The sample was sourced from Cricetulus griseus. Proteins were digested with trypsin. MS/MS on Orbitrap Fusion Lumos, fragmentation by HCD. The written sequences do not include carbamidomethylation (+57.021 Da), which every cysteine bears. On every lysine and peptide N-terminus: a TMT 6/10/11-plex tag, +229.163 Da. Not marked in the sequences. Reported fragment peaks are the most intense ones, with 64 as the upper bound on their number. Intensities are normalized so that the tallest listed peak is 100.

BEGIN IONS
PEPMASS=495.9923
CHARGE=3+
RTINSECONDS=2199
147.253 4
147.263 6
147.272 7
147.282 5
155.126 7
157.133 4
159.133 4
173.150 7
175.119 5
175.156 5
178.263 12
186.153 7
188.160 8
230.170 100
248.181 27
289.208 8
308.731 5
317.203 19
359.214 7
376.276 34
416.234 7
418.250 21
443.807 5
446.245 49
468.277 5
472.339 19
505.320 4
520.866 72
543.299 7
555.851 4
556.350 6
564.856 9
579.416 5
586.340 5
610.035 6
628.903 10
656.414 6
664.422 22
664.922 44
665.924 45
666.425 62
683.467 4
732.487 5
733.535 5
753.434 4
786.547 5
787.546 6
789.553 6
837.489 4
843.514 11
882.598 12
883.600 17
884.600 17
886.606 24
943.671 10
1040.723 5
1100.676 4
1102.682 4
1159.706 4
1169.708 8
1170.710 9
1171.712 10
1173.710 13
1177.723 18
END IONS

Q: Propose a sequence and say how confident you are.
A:
1. SEPPLKK (highly likely)

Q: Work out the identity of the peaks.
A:
376.276	y1
733.535	y2
943.671	y4
472.339	y4++
1040.723	y5
520.866	y5++
317.203	b1
446.245	b2
543.299	b3
753.434	b5
555.851	b6++
289.208	a1
418.250	a2
230.170	whole tag